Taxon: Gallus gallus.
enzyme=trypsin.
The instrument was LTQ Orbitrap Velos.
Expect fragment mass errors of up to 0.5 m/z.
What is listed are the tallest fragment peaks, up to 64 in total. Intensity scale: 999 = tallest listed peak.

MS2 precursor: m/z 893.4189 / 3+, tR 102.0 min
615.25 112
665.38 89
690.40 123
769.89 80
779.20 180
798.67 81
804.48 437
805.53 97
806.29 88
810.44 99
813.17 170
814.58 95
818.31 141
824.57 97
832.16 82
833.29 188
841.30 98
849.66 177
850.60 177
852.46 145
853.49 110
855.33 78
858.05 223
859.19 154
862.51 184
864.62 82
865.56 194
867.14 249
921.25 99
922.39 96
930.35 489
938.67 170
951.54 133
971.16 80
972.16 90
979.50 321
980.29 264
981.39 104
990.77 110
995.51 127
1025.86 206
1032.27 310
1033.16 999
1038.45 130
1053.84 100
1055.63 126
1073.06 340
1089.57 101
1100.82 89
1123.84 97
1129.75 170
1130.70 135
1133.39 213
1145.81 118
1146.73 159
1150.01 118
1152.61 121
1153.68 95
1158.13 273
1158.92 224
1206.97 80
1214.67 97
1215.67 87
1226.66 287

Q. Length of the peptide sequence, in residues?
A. 23 amino acid residues.

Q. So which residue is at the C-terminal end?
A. Arginine (R)

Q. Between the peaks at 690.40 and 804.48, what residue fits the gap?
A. The gap amounts to 114.08; the matching residue is asparagine (N) at residue mass 114.04.

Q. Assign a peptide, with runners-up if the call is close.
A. YSLGNWVC[+57.0215]AAKFESNFNTQATNR - very strong, 99%

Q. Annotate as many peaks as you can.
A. y6 = 690.40; y13^2 = 779.20; y7 = 804.48; y7 13C = 805.53; y14^2 = 814.58; b15-H2O^2 = 855.33; b15^2 = 864.62; y16^2 = 930.35; y8 = 951.54; y17^2 = 979.50; y19^2 = 1129.75; y10 = 1152.61; y10 13C = 1153.68; y20^2 = 1158.13; y21^2 = 1214.67

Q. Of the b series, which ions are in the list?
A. b15.

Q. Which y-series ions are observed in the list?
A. y6, y7, y8, y10, y13, y14, y16, y17, y19, y20 and y21.